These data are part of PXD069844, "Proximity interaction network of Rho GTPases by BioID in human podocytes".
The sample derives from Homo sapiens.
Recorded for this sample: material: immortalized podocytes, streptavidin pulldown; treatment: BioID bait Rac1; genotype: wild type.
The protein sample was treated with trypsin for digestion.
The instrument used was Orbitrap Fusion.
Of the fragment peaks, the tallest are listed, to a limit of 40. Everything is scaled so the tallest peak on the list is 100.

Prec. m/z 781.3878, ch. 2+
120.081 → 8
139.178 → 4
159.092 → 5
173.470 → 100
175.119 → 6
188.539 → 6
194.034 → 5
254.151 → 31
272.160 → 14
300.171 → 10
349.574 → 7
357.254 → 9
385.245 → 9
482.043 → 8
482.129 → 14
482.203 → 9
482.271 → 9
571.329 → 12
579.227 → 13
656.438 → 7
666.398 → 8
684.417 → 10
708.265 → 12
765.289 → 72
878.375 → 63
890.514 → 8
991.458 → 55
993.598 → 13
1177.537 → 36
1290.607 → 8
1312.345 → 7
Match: ASILWLIGENC(cm)ER [secure, 99%]
Error: +0.3 ppm
Protein's organism: Homo sapiens
Matched peaks: immonium W = 159.092 | y1 = 175.119 | b3-18 = 254.151 | b3 = 272.160 | LW internal = 300.171 | a4 = 357.254 | b4 = 385.245 | b5 = 571.329 | y4 = 579.227 | b6-18 = 666.398 | b6 = 684.417 | y5 = 708.265 | y6 = 765.289 | y7 = 878.375 | y8 = 991.458 | y9 = 1177.537 | y10 = 1290.607